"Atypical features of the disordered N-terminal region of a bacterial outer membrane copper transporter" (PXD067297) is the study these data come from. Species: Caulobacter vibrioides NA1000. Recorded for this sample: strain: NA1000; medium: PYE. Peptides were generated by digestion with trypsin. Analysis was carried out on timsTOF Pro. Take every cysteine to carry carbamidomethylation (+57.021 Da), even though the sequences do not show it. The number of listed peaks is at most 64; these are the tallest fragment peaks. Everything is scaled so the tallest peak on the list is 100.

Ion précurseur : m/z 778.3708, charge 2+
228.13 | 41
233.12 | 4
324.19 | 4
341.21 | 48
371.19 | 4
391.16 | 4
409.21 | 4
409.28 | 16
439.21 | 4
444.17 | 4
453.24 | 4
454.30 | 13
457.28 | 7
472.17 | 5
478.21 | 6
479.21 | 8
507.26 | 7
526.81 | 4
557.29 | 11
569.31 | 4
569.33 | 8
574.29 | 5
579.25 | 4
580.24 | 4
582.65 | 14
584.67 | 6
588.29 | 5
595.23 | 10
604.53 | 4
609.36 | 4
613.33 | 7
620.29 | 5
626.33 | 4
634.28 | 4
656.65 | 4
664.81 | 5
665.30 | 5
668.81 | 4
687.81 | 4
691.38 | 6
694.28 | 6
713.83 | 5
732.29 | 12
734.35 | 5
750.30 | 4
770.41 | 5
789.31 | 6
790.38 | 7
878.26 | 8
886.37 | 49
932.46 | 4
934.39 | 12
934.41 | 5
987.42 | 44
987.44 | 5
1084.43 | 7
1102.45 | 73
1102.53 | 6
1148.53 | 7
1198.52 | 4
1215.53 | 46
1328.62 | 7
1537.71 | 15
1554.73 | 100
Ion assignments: 595.23 = y6; 732.29 = y7 +H; 789.31 = y8 +G; 886.37 = y9 +P; 987.42 = y10 +T; 1102.45 = y11 +D; 1215.53 = y12 +I; 1328.62 = y13 +I; 664.81 = y13^2; 228.13 = b2 +IN; 341.21 = b3 +I; 454.30 = b4 +I; 569.33 = b5 +D; 574.29 = b11^2; 391.16 = y4-H2O; 1084.43 = y11-H2O; 324.19 = b3-NH3; 478.21 = int PGHAD
Match: INIIDTPGHADFGGE (99%)
Mods: none
Elemental formula: C68H102N18O24
Error: -2.8 ppm
Intensity explained: 51%
Source protein: Large ribosomal subunit assembly factor BipA (bipA, A0A0H3C6J8)
Residues: 72-86
Organism: Caulobacter vibrioides
Residues whose order the peaks leave open: I1-N2, A10-D11, F12-E15